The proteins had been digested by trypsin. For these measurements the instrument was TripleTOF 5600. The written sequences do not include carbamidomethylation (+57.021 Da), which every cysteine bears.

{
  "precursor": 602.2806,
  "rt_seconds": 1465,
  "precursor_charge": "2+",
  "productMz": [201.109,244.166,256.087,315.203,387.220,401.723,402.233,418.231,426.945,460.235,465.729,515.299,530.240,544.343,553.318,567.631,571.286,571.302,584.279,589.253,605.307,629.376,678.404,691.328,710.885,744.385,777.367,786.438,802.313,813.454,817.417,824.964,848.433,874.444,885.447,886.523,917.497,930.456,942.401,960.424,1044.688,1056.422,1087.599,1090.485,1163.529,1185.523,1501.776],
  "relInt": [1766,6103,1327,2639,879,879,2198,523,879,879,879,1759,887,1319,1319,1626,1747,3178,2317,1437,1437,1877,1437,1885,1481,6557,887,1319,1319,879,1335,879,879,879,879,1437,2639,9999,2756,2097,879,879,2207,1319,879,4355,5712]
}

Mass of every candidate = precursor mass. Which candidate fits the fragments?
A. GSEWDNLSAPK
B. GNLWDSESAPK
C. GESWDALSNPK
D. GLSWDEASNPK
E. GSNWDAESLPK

Answer: A
Matched b and y ions by option: 11 for A, 5 for B, 6 for C, 2 for D and 3 for E.

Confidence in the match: 0.99
Fragment assignments:
244.17 → y2
256.09 → b3-H2O
315.20 → y3
402.23 → y4
465.73 → y8++
515.30 → y5
530.24 → y9++
629.38 → y6
744.39 → y7
802.31 → b7
930.46 → y8
942.40 → b9-H2O
960.42 → b9